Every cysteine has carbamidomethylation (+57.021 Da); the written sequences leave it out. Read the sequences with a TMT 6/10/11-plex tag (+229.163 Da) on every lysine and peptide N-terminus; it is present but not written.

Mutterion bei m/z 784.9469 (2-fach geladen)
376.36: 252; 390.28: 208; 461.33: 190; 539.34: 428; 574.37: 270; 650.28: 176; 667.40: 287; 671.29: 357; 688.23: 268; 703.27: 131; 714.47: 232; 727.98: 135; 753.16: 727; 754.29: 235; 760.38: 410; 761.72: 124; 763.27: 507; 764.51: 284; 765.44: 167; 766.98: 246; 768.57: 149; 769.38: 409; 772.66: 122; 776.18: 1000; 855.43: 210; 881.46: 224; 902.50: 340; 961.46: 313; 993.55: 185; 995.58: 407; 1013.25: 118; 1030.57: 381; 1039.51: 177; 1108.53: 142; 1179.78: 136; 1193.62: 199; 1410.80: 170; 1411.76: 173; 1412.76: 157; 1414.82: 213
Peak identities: 376.36 (y1) | 539.34 (y2) | 667.40 (y3) | 881.46 (y5) | 995.58 (y6) | 1108.53 (y7) | 1179.78 (y8) | 390.28 (b1) | 461.33 (b2) | 574.37 (b3) | 688.23 (b4) | 902.50 (b6) | 1030.57 (b7) | 1193.62 (b8) | 650.28 (y3-NH3) | 776.18 (p-H2O^2)
Peptide: CALNTLQYK (secure)
PTMs: only the fixed ones | Formula: C64[13C]8H119N15[15N]2O19S | Theoretical neutral mass: 1567.8798 Da | Explained intensity: 45% | Bonds covered: 7 of 8 | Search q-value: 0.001 | Protein: DCC-interacting protein 13-alpha (APPL1, Q9UKG1) | Residues: 183-191 | Measured neutral mass: 1567.879 Da | Termini: one end was not made by the enzyme | Order not fixed by the main ion series: T5-L6

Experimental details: Origin (species): Homo sapiens. Proteolysis: trypsin. Mass spectrometer: Orbitrap Fusion Lumos. Fragmentation method: CID. Fragments were measured at unit resolution, so match them within 0.5 m/z.